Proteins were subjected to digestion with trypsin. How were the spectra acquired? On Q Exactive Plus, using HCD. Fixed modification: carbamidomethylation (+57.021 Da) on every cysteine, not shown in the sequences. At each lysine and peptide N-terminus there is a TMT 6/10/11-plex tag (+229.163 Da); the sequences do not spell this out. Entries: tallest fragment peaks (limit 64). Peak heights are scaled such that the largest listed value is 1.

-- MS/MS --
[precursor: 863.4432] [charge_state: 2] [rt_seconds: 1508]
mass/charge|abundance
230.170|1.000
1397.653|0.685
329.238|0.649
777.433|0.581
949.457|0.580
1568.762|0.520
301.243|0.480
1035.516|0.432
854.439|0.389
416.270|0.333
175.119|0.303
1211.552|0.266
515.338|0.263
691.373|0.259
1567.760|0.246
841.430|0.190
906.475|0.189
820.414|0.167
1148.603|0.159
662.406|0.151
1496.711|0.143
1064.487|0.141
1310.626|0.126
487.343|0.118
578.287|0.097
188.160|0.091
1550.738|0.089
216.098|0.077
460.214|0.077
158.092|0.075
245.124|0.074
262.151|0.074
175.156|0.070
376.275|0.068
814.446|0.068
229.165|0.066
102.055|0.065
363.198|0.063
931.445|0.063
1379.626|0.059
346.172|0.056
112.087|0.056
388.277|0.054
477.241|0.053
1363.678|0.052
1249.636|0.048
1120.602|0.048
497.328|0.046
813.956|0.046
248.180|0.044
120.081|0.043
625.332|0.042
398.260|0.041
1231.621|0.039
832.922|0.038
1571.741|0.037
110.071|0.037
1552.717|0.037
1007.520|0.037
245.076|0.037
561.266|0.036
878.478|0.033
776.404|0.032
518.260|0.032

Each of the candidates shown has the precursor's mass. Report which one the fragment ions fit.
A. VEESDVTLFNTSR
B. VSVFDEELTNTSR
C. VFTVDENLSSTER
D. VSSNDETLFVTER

B
Matched ions (b and y): 8 for A, 20 for B, 3 for C and 5 for D.

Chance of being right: 99%
Annotated peaks:
| m/z | ion |
|---|---|
| 175.119 | y1 |
| 262.151 | y2 |
| 363.198 | y3 |
| 477.241 | y4 |
| 578.287 | y5 |
| 691.373 | y6 |
| 820.414 | y7 |
| 949.457 | y8 |
| 1064.487 | y9 |
| 1211.552 | y10 |
| 1310.626 | y11 |
| 1397.653 | y12 |
| 329.238 | b1 |
| 416.270 | b2 |
| 515.338 | b3 |
| 662.406 | b4 |
| 777.433 | b5 |
| 906.475 | b6 |
| 1035.516 | b7 |
| 1148.603 | b8 |
| 158.092 | y1-NH3 |
| 245.124 | y2-NH3 |
| 346.172 | y3-NH3 |
| 460.214 | y4-NH3 |
| 561.266 | y5-NH3 |
| 931.445 | y8-H2O |
| 398.260 | b2-H2O |
| 497.328 | b3-H2O |
| 301.243 | a1 |
| 388.277 | a2 |
| 487.343 | a3 |
| 878.478 | a6 |
| 1007.520 | a7 |
| 1120.602 | a8 |
| 854.439 | prec-H2O 2+ |
| 216.098 | internal-TN |
| 245.076 | internal-DE |
| 102.055 | immonium E |
| 112.087 | immonium R-NH3 |
| 120.081 | immonium F |
| 230.170 | cleaved tag |